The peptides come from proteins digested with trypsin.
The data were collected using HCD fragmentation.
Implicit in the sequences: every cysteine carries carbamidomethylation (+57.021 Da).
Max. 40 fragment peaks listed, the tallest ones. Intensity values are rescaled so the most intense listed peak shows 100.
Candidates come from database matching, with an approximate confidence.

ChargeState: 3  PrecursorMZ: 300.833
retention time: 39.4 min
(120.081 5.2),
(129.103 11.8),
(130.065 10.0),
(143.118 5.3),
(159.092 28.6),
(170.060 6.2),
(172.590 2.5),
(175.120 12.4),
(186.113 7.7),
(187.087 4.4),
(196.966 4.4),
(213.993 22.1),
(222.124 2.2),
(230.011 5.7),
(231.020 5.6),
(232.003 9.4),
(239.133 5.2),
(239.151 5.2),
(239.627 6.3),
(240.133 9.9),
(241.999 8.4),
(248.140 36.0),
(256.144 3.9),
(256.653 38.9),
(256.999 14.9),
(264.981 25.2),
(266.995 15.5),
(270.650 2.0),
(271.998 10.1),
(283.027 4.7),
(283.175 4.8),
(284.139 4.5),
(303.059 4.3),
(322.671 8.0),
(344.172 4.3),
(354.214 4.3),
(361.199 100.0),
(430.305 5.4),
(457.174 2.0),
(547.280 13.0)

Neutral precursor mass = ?
Multiplying (m/z − 1.00728) by 3 gives a neutral mass of 899.477 Da.

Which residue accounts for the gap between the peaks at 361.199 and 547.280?
Observed 186.081, residue mass 186.079, matched to tryptophan (W).

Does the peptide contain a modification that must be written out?
No reportable modification.

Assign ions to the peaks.
b2-H2O++ at 120.081, imm(W) at 159.092, y2-NH3++ at 172.590, y1 at 175.120, b2-H2O at 239.151, b2-NH3 at 240.133, int PW-CO at 256.144, b4++ at 270.650, int PW at 284.139, y4++ at 322.671, y2-NH3 at 344.172, b3 at 354.214, y2 at 361.199, y3 at 547.280

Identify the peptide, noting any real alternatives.
KQPWWR, probability 90%